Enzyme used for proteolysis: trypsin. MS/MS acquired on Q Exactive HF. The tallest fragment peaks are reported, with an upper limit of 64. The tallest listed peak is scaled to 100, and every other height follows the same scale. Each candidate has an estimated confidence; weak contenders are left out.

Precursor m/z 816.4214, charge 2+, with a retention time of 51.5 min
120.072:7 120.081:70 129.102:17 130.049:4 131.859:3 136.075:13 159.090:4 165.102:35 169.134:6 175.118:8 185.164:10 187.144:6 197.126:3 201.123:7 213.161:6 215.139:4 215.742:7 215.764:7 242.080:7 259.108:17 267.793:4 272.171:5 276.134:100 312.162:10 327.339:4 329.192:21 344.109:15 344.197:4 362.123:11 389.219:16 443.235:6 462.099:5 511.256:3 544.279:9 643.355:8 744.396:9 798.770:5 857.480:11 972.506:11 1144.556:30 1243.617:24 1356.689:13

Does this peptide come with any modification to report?
The answer is no.

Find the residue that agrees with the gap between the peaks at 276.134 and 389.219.
The gap amounts to 113.085; the matching residue is leucine or isoleucine (L/I) at residue mass 113.084.

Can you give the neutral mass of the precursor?
Using (m/z − 1.00728) × 2, the mass is 1630.828 Da.

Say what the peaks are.
- 175.118: y1
- 329.192: y3
- 443.235: y4
- 544.279: y5
- 643.355: y6
- 744.396: y7
- 857.480: y8
- 972.506: y9
- 1144.556: y11
- 1243.617: y12
- 276.134: b2
- 389.219: b3
- 312.162: y3-NH3
- 259.108: b2-NH3
- 185.164: internal IV-CO
- 187.144: internal LT-CO
- 197.126: internal LT-H2O
- 201.123: internal TV
- 213.161: internal IV
- 215.139: internal LT
- 120.081: Imm-F

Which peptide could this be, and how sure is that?
1) FQIVGDDLTVTNPGR, probability 99%

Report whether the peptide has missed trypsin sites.
Count: 0.

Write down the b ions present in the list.
b2 and b3.

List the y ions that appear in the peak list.
y1, y3, y4, y5, y6, y7, y8, y9, y11 and y12.